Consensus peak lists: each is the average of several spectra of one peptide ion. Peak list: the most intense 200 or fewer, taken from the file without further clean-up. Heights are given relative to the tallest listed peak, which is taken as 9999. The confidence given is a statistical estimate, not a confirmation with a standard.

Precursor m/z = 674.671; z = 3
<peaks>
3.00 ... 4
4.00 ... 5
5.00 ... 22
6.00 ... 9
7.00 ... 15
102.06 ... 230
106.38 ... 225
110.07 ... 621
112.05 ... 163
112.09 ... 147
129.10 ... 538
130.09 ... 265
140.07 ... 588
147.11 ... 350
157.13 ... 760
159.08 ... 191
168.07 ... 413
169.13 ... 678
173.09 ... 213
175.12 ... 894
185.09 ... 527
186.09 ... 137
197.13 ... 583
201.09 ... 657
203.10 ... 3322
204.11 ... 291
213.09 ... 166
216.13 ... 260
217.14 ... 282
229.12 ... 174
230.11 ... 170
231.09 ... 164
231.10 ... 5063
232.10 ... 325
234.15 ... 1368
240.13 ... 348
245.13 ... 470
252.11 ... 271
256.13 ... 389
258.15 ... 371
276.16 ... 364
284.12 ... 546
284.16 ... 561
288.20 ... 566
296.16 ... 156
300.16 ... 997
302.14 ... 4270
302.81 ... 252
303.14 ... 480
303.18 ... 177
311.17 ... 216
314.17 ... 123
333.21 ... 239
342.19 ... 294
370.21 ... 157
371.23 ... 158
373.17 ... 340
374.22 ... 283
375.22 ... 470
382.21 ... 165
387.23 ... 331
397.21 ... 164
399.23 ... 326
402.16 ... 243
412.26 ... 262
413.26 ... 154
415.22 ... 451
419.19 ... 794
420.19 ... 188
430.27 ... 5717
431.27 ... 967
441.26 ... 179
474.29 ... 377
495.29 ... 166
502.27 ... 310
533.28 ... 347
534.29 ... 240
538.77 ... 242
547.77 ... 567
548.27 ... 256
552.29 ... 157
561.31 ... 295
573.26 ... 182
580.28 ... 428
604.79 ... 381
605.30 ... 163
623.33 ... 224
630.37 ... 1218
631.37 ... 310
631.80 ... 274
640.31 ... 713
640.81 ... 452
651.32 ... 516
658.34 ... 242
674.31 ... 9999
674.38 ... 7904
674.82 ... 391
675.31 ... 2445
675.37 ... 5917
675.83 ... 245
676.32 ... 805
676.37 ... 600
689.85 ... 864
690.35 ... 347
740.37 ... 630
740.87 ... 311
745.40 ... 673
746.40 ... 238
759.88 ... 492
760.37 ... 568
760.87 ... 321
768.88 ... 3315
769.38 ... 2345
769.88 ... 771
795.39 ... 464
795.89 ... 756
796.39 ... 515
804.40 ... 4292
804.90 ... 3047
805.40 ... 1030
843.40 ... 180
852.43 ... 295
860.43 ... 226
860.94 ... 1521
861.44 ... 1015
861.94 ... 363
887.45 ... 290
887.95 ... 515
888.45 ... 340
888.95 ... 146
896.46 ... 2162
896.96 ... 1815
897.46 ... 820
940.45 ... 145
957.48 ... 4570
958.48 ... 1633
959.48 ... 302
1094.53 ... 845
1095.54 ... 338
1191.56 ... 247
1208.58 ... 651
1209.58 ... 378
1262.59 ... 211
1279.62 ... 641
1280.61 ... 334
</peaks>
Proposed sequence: TEALAGTVANHPDDKQAQR (prob. 0.99)
PTMs: none
Calculated monoisotopic mass: 2020.9926 Da
Explained intensity: 56%
Stretches of unproven order: T1-E2
Labelled peaks: 102.06 (E immonium); 110.07 (H immonium); 112.09 (R-NH3 immonium); 159.08 (int. GT); 173.09 (int. EA-CO); 175.12 (y1+); 186.09 (int. AN); 201.09 (int. EA); 203.10 (a2+); 204.11 (a2+ isotope); 213.09 (b2-H2O+); 230.11 (int. AGT); 231.10 (b2+); 232.10 (b2+ isotope); 240.13 (int. GTV-H2O); 252.11 (int. NH); 258.15 (int. GTV); 284.12 (b3-H2O+); 296.16 (int. EAL-H2O); 302.14 (b3+); 303.14 (b3+ isotope); 303.18 (y2+); 314.17 (int. EAL); 374.22 (y3+); 387.23 (a4+); 397.21 (b4-H2O+); 415.22 (b4+); 420.19 (int. ANHP); 502.27 (y4+); 538.77 (y9-H2O++); 547.77 (y9++); 548.27 (y9++ isotope); 604.79 (y10++); 605.30 (y10++ isotope); 630.37 (y5+); 631.37 (y5+ isotope); 631.80 (y11-NH3++); 640.31 (y11++); 640.81 (y11++ isotope); 689.85 (y12++); 690.35 (y12++ isotope); 740.37 (y13++); 740.87 (y13++ isotope); 745.40 (y6+); 746.40 (y6+ isotope); 759.88 (y14-H2O++); 760.37 (y14-NH3++); 760.87 (y14-NH3++ isotope); 768.88 (y14++); 769.38 (y14++ isotope); 769.88 (y14++ 2nd isotope); 795.39 (y15-H2O++); 795.89 (y15-NH3++); 796.39 (y15-NH3++ isotope); 804.40 (y15++); 804.90 (y15++ isotope); 805.40 (y15++ 2nd isotope); 843.40 (y7-NH3+); 852.43 (y16-NH3++); 860.43 (y7+); 860.94 (y16++); 861.44 (y16++ isotope); 861.94 (y16++ 2nd isotope); 887.45 (y17-H2O++); 887.95 (y17-NH3++); 888.45 (y17-NH3++ isotope); 888.95 (y17-NH3++ 2nd isotope); 896.46 (y17++); 896.96 (y17++ isotope); 897.46 (y17++ 2nd isotope); 940.45 (y8-NH3+); 957.48 (y8+); 958.48 (y8+ isotope); 959.48 (y8+ 2nd isotope); 1094.53 (y9+); 1095.54 (y9+ isotope); 1191.56 (y10-NH3+); 1208.58 (y10+); 1209.58 (y10+ isotope); 1262.59 (y11-NH3+); 1279.62 (y11+); 1280.61 (y11+ isotope)

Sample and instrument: Origin (species): Escherichia coli. The fragments were produced by HCD.